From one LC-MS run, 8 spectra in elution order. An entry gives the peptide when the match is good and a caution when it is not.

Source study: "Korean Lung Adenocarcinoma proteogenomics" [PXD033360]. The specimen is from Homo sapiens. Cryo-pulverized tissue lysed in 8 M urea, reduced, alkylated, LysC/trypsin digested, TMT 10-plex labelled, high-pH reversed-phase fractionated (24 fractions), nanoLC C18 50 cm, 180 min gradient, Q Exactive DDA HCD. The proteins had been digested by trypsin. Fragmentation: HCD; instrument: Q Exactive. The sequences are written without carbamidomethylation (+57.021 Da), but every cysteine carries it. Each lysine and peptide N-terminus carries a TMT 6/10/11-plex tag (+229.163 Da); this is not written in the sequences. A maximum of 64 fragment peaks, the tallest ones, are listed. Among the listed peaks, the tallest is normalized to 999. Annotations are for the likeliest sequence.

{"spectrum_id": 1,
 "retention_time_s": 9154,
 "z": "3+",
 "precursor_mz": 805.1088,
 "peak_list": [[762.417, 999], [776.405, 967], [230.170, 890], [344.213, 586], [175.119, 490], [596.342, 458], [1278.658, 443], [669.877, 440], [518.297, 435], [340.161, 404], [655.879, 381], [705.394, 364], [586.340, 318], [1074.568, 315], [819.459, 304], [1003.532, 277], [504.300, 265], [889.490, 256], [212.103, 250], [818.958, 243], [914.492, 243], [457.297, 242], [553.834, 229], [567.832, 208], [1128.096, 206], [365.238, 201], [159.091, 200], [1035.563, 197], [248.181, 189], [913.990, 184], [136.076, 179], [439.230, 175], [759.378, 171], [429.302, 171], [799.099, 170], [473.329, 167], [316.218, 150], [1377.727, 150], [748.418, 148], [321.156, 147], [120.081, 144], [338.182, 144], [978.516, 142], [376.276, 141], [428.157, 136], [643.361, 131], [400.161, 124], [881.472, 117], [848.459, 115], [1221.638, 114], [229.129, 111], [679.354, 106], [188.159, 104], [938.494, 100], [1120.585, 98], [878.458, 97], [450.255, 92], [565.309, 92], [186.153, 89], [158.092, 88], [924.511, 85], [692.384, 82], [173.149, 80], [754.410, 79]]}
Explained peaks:
mz,ion
175.119,y1 +R
762.417,y12 2+
1035.563,b7
1377.727,b11
158.092,y1-NH3
120.081,immonium F
230.170,whole tag
Peptide candidates:
1. LFSVPDFVGDACKAIASR via the M+2 peak | 30%

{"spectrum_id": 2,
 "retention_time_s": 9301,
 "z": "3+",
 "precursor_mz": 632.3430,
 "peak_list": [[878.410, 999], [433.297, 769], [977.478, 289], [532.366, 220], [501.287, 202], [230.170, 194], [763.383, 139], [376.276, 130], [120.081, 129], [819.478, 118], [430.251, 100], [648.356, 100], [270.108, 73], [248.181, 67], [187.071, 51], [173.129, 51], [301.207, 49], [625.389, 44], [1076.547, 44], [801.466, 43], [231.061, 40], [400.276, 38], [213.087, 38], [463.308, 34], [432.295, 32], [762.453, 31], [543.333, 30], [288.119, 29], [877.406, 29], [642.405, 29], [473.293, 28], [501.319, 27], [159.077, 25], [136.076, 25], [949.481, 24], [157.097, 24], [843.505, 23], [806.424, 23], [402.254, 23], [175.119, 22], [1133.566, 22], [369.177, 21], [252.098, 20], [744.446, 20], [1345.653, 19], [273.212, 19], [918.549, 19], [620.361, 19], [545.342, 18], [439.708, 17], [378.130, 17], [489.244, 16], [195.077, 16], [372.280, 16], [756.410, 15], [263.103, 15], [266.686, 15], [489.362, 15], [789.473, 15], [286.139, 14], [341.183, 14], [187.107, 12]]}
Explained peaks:
mz,ion
376.276,y1 +K
433.297,y2 +G
532.366,y3 +V
266.686,y3 2+
762.453,y5 +ET
819.478,y6 +G
918.549,y7 +V
301.207,b1 +A
430.251,b2 +E
501.287,b3 +A
648.356,b4 +F
763.383,b5 +D
878.410,b6 +D
977.478,b7 +V
1076.547,b8 +V
1133.566,b9 +G
744.446,y5-H2O
801.466,y6-H2O
1345.653,b11-H2O
273.212,a1
402.254,a2
473.293,a3
620.361,a4
949.481,a7
157.097,int(VG)
159.077,int(GE-CO)
187.071,int(GE)
231.061,int(DD)
263.103,int(FD)
270.108,int(GET-H2O)
286.139,int(VGE)
288.119,int(GET)
378.130,int(FDD)
120.081,immonium F
230.170,whole tag
Peptide candidates:
1. AEAFDDVVGETVGK | 99%
Elemental formula: C78[13C]8H137N17[15N]2O28
Calculated monoisotopic mass: 1894.0090 Da
Backbone bonds with an ion: 12 of 13
Termini: one end was not made by the enzyme
Order not shown by the fragments: E10-T11

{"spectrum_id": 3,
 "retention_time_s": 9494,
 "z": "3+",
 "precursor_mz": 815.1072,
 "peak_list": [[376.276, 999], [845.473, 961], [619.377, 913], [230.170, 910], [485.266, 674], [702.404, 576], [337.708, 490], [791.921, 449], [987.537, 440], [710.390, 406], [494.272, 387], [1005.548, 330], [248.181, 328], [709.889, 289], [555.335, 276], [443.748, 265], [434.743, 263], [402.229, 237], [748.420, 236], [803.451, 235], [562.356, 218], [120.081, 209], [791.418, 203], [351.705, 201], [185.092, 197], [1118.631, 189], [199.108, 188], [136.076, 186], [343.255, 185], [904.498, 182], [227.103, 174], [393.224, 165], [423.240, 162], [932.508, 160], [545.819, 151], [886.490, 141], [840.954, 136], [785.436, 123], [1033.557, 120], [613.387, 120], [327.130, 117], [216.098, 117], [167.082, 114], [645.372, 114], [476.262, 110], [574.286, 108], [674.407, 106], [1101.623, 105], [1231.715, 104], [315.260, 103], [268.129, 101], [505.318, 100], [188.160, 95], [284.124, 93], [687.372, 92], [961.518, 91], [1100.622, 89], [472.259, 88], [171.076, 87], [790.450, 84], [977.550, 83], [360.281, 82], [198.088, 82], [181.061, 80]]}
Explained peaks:
mz,ion
376.276,y1 +K
562.356,y2 +W
619.377,y3 +G
748.420,y4 +E
845.473,y5 +P
423.240,y5 2+
932.508,y6 +S
1033.557,y7 +T
343.255,b1 +I
555.335,b3-CH4SO
702.404,b4-CH4SO
803.451,b5-CH4SO
904.498,b6-CH4SO
1005.548,b7-CH4SO
1118.631,b8-CH4SO
1231.715,b9-CH4SO
315.260,a1
284.124,int(PEG)
120.081,immonium F
230.170,whole tag
Peptide candidates:
1. IM(ox)EFTTTLLNTSPEGWK via the M+1 peak | 98%
Elemental formula: C105[13C]8H178N22[15N]2O33S
Calculated monoisotopic mass: 2441.2918 Da
Backbone bonds with an ion: 8 of 16
Order not shown by the fragments: M2-N10

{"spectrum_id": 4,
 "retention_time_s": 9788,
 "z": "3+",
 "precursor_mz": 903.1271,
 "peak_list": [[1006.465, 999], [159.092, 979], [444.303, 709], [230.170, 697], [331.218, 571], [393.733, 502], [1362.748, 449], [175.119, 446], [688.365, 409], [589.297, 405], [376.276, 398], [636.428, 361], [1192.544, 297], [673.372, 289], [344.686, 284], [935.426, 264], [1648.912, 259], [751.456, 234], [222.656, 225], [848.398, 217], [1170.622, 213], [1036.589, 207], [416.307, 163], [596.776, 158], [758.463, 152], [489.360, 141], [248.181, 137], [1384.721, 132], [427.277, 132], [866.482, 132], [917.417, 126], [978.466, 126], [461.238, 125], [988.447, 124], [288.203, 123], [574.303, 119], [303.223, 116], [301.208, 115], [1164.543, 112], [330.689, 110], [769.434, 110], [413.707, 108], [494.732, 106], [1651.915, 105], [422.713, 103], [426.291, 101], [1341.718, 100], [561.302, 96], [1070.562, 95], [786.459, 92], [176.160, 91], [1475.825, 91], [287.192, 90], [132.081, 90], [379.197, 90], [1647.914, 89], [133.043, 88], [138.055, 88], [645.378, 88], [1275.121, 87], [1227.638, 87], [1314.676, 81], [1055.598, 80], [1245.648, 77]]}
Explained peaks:
mz,ion
175.119,y1 +R
331.218,y2 +R
444.303,y3 +L
222.656,y3 2+
673.372,y5 +ND
786.459,y6 +L
393.733,y6 2+
301.208,b1 +A
461.238,b2 +C
589.297,b3 +Q
688.365,b4 +V
848.398,b5 +C
935.426,b6 +S
1006.465,b7 +A
1192.544,b8 +W
426.291,y3-H2O
427.277,y3-NH3
769.434,y6-NH3
1070.562,y9-NH3
1384.721,y13-NH3
917.417,b6-H2O
988.447,b7-H2O
561.302,a3
978.466,a7
1164.543,a8
133.043,immonium C(cam)
159.092,immonium W
230.170,whole tag
Peptide candidates:
1. ACQVCSAWIASGVVSDLNDLRR via the M+1 peak | 99%
Elemental formula: C111[13C]4H189N34[15N]O36S2
Calculated monoisotopic mass: 2705.3580 Da
Backbone bonds with an ion: 13 of 21
Order not shown by the fragments: I9-D16, N18-D19

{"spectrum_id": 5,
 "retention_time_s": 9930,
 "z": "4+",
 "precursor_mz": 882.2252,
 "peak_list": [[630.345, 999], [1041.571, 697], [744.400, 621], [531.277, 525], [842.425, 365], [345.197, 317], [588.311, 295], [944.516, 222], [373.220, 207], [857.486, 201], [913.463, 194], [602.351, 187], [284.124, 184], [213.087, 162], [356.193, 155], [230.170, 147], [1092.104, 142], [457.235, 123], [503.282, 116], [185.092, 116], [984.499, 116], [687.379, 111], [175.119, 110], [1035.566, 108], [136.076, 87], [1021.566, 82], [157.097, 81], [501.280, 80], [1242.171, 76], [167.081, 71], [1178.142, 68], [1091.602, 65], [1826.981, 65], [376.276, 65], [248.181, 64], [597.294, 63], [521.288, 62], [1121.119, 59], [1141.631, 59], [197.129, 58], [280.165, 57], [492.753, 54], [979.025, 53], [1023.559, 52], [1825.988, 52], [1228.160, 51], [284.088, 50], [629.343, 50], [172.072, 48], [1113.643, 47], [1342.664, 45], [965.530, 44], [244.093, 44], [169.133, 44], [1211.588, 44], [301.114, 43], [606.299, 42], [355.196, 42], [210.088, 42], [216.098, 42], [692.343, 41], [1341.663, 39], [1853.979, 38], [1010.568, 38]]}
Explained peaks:
mz,ion
175.119,y1 +R
373.220,y3 +PT
501.280,y4 +Q
588.311,y5 +S
687.379,y6 +V
744.400,y7 +G
857.486,y8 +L
944.516,y9 +S
1041.571,y10 +P
521.288,y10 2+
1091.602,y20 2+
345.197,b1 +D
531.277,b2 +W
630.345,b3 +V
842.425,b5 +PD
913.463,b6 +A
984.499,b7 +A
979.025,b16 2+
1035.566,b17 2+ +L
1092.104,b18 2+ +I
1242.171,b21 2+ +GNE
356.193,y3-NH3
1023.559,y10-H2O
1211.588,b10-H2O
503.282,a2
602.351,a3
157.097,int(GV)
167.081,int(PS-H2O)
169.133,int(VP-CO)
172.072,int(GN)
185.092,int(PS)
197.129,int(VP)
213.087,int(PD)
216.098,int(SQ)
244.093,int(NE)
284.124,int(PDA)
301.114,int(GNE)
355.196,int(PSLG)
136.076,immonium Y
230.170,whole tag
Peptide candidates:
1. DWVPDAAGTSLYVRPVLIGNEPSLGVSQPTR via the M+2 peak | 95%
Elemental formula: C155[13C]4H252N41[15N]O48
Calculated monoisotopic mass: 3522.8674 Da
Backbone bonds with an ion: 19 of 30
Order not shown by the fragments: P4-D5, G8-L11, Y12-V16, G19-E21, P29-T30

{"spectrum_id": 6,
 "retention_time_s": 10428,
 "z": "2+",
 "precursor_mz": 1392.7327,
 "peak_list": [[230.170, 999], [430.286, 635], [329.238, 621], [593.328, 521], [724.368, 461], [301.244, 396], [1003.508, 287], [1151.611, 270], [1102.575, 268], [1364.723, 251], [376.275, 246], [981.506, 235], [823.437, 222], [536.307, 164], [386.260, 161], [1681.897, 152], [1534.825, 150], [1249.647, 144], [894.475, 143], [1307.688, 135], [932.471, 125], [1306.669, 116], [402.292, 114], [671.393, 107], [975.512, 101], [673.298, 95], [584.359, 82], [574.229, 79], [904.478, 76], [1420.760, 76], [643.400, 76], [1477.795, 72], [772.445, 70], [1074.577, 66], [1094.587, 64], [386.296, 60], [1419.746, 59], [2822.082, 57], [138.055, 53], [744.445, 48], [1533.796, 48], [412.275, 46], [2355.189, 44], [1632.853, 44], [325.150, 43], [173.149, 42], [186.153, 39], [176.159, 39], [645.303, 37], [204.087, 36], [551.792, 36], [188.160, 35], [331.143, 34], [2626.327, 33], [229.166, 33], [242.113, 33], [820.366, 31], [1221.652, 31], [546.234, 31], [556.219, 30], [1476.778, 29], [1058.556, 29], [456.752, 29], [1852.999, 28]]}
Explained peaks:
mz,ion
376.275,y1 +K
536.307,y2 +C
593.328,y3 +G
724.368,y4 +M
823.437,y5 +V
894.475,y6 +A
981.506,y7 +S
1094.587,y8 +L
1151.611,y9 +G
1307.688,y11 +GV
1364.723,y12 +G
1477.795,y13 +L
1534.825,y14 +G
1681.897,y15 +F
329.238,b1 +V
430.286,b2 +T
584.359,b4 +PG
671.393,b5 +S
772.445,b6 +T
932.471,b7 +C
1003.508,b8 +A
1102.575,b9 +V
1249.647,b10 +F
1306.669,b11 +G
1419.746,b12 +L
1476.778,b13 +G
1533.796,b14 +G
1632.853,b15 +V
412.275,b2-H2O
301.244,a1
402.292,a2
643.400,a5
744.445,a6
904.478,a7
975.512,a8
1074.577,a9
1221.652,a10
242.113,int(PGS)
331.143,int(CAV)
574.229,int(PGSTCA)
230.170,whole tag
1420.760,b12 iso1
Peptide candidates:
1. VTPGSTCAVFGLGGVGLSAVMGCK via the M+1 peak | 99%
Elemental formula: C115[13C]8H205N29[15N]2O35S3
Calculated monoisotopic mass: 2782.4586 Da
Backbone bonds with an ion: 22 of 23
Order not shown by the fragments: P3-G4

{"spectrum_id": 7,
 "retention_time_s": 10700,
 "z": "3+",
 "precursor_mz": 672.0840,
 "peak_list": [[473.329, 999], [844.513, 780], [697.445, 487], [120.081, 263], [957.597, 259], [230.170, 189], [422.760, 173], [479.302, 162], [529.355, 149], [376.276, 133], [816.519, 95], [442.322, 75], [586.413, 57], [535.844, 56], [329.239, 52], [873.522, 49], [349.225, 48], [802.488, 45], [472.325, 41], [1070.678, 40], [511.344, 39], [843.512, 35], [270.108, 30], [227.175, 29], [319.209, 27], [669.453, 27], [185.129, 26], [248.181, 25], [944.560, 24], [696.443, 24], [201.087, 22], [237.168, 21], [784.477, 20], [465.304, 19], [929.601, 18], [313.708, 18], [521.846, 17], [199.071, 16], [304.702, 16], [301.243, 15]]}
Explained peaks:
mz,ion
376.276,y1 +K
473.329,y2 +P
237.168,y2 2+
586.413,y3 +L
802.488,y5 +ES
873.522,y6 +A
944.560,y7 +A
843.512,y14 2+
329.239,b1 +V
442.322,b2 +L
529.355,b3 +S
697.445,b5 +PA
844.513,b6 +F
957.597,b7 +I
1070.678,b8 +L
784.477,y5-H2O
511.344,b3-H2O
301.243,a1
669.453,a5
816.519,a6
929.601,a7
185.129,int(LA)
201.087,int(AE)
227.175,int(IL)
120.081,immonium F
230.170,whole tag
Peptide candidates:
1. VLSPAFILAAESLPK | 99%
Elemental formula: C90[13C]8H162N18[15N]2O24
Calculated monoisotopic mass: 2013.2280 Da
Backbone bonds with an ion: 12 of 14
Termini: one end was not made by the enzyme
Order not shown by the fragments: P4-A5, E11-S12

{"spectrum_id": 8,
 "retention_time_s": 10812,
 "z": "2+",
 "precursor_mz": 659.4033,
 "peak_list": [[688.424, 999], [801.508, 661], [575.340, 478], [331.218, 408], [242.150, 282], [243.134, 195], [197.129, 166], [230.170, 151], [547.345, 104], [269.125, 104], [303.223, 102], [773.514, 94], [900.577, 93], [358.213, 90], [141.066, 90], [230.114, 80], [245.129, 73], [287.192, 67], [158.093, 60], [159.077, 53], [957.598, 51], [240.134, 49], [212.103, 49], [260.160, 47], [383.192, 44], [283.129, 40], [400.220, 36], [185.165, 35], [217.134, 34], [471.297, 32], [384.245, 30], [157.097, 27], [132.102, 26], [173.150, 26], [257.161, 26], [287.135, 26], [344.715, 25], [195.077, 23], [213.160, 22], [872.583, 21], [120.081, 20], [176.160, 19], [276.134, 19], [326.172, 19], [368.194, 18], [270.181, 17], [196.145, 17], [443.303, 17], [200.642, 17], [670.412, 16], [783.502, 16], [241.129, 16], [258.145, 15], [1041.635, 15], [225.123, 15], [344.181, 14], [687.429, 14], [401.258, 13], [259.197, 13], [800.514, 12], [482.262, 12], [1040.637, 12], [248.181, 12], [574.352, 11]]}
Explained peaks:
mz,ion
132.102,y1 +I
260.160,y2 +Q
331.218,b1 +T
575.340,b3 +PF
688.424,b4 +L
801.508,b5 +L
900.577,b6 +V
957.598,b7 +G
242.150,y2-H2O
243.134,y2-NH3
344.181,y3-NH3
400.220,y4-H2O
670.412,b4-H2O
783.502,b5-H2O
1040.637,b8-H2O
303.223,a1
547.345,a3
773.514,a5
872.583,a6
141.066,int(GT-H2O)
157.097,int(VG)
159.077,int(GT)
185.165,int(LV-CO)
212.103,int(TQ-H2O)
213.160,int(LV)
217.134,int(PF-CO)
230.114,int(TQ)
240.134,int(VGT-H2O)
245.129,int(PF)
258.145,int(VGT)
269.125,int(GTQ-H2O)
270.181,int(LVG)
287.135,int(GTQ)
358.213,int(PFL)
471.297,int(PFLL)
120.081,immonium F
230.170,whole tag
1041.635,b8-H2O iso1
Peptide candidates:
1. TPFLLVGTQI | 99%
Elemental formula: C60[13C]4H105N12[15N]O16
Calculated monoisotopic mass: 1316.7907 Da
Backbone bonds with an ion: 8 of 9
Termini: one end was not made by the enzyme
Order not shown by the fragments: P2-F3